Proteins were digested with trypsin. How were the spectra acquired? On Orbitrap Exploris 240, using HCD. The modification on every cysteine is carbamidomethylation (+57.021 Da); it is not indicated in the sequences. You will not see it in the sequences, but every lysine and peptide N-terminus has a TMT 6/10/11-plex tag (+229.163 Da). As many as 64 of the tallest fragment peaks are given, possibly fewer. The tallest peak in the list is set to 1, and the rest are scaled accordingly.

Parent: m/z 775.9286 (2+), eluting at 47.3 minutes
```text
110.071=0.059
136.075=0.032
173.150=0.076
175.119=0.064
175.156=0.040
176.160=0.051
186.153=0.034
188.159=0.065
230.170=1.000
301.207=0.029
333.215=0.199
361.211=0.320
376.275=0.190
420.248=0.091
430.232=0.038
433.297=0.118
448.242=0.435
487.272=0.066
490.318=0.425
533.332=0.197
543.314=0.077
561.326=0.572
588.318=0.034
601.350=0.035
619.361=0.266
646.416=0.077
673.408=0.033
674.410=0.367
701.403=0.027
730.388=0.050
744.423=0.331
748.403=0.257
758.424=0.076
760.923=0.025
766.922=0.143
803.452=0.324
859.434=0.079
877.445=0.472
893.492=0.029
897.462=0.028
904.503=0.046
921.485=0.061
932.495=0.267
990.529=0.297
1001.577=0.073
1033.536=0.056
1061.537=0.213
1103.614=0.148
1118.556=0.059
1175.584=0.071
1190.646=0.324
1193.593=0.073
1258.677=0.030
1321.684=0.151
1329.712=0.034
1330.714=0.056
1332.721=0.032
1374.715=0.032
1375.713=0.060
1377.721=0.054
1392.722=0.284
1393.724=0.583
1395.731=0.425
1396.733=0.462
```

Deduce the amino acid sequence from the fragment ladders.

The neutral mass calculated from the precursor m/z 775.9286 and charge 2+ is 1549.843 Da.

y ladder, starting at 19.018 for water plus a proton, read from the C-terminus:
y1 376.275: +357.257 = K(+229.16)
y2 433.297: +57.022 = G
y3 490.318: +57.021 = G
y4 619.361: +129.043 = E
y5 748.403: +129.042 = E
y6 877.445: +129.042 = E
y7 990.529: +113.084 = L/I
y8 1103.614: +113.085 = L/I
y9 1190.646: +87.032 = S
Intact peptide (MH+) less the final y ion: 360.20 = M with the terminal +229.16

b ladder (N-terminus first), start = proton (1.007):
b1 361.211: +360.204 = M with the terminal +229.16
b2 448.242: +87.031 = S
b3 561.326: +113.084 = L/I
b4 674.410: +113.084 = L/I
b5 803.452: +129.042 = E
b6 932.495: +129.043 = E
b7 1061.537: +129.042 = E
b8 1118.556: +57.019 = G
b9 1175.584: +57.028 = G
Taking water and the last b ion from MH+ leaves 357.26 = K(+229.16)

With a calculated mass of 1549.843 Da, MSLIEEEGGK is the matched peptide. These steps cannot tell L from I.

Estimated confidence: 99%
Peak labels: 230.170 [whole tag], 561.326 [b3], 877.445 [y6], 448.242 [b2], 490.318 [y3], 674.410 [b4], 1190.646 [y9], 803.452 [b5], 361.211 [b1], 990.529 [y7], 932.495 [b6], 619.361 [y4], 748.403 [y5], 1061.537 [b7], 333.215 [a1], 533.332 [a3], 376.275 [y1], 1103.614 [y8], 766.922 [precursor-H2O 2+], 433.297 [y2], 420.248 [a2], 859.434 [y6-H2O], 543.314 [b3-H2O], 646.416 [a4], 1175.584 [b9], 1118.556 [b8], 1033.536 [a7], 730.388 [y5-H2O], 904.503 [a6], 430.232 [b2-H2O], 601.350 [y4-H2O]
Probable second peptide in the scan: AADTIGYPVM[Oxidation]IR, charge 2, m/z 776.42; its peaks: 175.119 [y1], 487.272 [b3], 588.318 [b4], 701.403 [b5], 758.424 [b6], 921.485 [b7], 1377.721 [b11]